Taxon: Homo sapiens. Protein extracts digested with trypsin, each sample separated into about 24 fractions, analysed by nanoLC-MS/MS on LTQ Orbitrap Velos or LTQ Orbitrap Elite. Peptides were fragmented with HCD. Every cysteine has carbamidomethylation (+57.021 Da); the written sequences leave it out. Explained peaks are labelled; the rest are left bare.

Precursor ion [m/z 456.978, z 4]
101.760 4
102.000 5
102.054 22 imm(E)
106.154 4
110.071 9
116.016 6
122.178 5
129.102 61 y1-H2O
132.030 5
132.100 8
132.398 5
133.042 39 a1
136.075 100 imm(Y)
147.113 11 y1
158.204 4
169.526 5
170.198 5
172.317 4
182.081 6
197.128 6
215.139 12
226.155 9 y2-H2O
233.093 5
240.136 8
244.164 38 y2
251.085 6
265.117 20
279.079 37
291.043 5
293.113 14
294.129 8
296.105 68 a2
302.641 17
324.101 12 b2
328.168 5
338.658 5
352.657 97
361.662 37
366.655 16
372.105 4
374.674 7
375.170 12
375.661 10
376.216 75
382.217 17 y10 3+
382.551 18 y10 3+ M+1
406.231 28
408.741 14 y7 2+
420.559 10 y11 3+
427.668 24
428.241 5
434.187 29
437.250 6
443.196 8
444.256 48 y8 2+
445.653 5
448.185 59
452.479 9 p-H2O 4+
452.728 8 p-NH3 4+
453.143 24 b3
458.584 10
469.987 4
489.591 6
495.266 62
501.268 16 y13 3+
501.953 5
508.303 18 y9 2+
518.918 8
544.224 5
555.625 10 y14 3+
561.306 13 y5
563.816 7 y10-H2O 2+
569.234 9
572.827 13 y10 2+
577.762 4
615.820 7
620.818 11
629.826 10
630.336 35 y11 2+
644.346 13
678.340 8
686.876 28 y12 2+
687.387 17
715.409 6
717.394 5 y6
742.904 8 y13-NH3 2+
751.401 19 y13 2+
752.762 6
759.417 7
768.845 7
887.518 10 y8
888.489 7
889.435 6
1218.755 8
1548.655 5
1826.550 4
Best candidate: CYELDEKAVRPGYPK (confidence 99%)
Modified residues: only the fixed ones | Calculated mass: 1823.8876 Da | Explained intensity: 44% | Protein match: Vitronectin (VTN, P04004) | Order not fixed by the main ion series: P11-Y13